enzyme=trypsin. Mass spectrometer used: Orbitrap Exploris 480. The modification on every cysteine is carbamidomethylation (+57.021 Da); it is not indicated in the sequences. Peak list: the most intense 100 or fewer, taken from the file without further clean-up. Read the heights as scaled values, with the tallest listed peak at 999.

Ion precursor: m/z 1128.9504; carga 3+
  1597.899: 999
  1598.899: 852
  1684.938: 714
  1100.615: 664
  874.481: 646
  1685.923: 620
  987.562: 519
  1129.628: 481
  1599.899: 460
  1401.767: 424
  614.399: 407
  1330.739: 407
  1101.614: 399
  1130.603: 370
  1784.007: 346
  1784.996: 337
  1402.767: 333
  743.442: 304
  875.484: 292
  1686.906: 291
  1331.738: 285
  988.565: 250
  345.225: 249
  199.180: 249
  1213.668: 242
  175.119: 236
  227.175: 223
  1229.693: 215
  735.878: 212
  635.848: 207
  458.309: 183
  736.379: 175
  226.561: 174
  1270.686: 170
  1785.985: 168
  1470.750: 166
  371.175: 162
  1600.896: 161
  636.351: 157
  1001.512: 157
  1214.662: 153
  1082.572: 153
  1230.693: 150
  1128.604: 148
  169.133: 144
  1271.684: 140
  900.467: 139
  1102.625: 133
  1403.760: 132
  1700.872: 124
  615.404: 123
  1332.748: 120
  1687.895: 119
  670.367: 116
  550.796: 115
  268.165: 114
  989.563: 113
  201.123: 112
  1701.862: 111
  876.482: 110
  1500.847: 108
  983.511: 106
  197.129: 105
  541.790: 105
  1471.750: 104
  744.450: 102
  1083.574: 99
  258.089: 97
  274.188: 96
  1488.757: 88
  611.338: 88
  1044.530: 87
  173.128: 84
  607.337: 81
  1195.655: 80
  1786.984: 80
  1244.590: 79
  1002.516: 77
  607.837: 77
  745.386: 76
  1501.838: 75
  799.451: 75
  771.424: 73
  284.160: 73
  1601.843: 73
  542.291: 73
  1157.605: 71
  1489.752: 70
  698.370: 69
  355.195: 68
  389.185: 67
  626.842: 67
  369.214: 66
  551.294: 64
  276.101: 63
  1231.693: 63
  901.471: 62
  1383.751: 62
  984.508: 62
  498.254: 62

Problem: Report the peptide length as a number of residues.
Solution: 32 residues.

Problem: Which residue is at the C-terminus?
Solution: Arginine [R].

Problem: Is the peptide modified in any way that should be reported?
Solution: No, none to report.

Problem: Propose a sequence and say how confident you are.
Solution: {"IIADKETETVLGMSIVSPVATELIMEGVIAVR": "99%"}

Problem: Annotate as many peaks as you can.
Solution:
int. PV-CO 169.133
int. TV-CO 173.128
y1 175.119
int. PV 197.129
a2 199.180
int. TV 201.123
b2 227.175
int. GMS-H2O 258.089
int. PVA 268.165
y2 274.188
int. GMS 276.101
int. VSP 284.160
y3 345.225
int. SPVA 355.195
int. PVAT 369.214
int. LGMS 389.185
y4 458.309
int. PVATE 498.254
b10-H2O++ 541.790
b10-H2O++ 13C 542.291
b10++ 550.796
b10++ 13C 551.294
b11++ 607.337
b11++ 13C 607.837
int. PVATEL 611.338
y6 614.399
y6 13C 615.404
b12-H2O++ 626.842
b12++ 635.848
b12++ 13C 636.351
b14-H2O++ 735.878
b14-H2O++ 13C 736.379
y7 743.442
y7 13C 744.450
b7 771.424
y15++ 799.451
y8 874.481
y8 13C 875.484
y8 13C2 876.482
b8 900.467
b8 13C 901.471
b9-H2O 983.511
b9-H2O 13C 984.508
y9 987.562
y9 13C 988.565
y9 13C2 989.563
b9 1001.512
b9 13C 1002.516
b10-H2O 1082.572
b10-H2O 13C 1083.574
b11-H2O 1195.655
b11 1213.668
b11 13C 1214.662
y11 1229.693
y11 13C 1230.693
y11 13C2 1231.693
b12 1270.686
b12 13C 1271.684
y12 1330.739
y12 13C 1331.738
y12 13C2 1332.748
y13 1401.767
y13 13C 1402.767
y13 13C2 1403.760
b14-H2O 1470.750
b14-H2O 13C 1471.750
b14 1488.757
b14 13C 1489.752
y14 1500.847
y14 13C 1501.838
y15 1597.899
y15 13C 1598.899
y15 13C2 1599.899
y15 13C3 1600.896
b15 1601.843
y16 1684.938
y17 1784.007
y17 13C 1784.996
y17 13C2 1785.985
y17 13C3 1786.984

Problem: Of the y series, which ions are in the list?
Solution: y1, y2, y3, y4, y6, y7, y8, y9, y11, y12, y13, y14, y15, y16 and y17.

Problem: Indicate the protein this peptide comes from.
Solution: Dihydrolipoyl dehydrogenase (Ferpe_0825, H9UBP8), residues 388 to 419.

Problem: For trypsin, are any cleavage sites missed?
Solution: 1 found, after K5.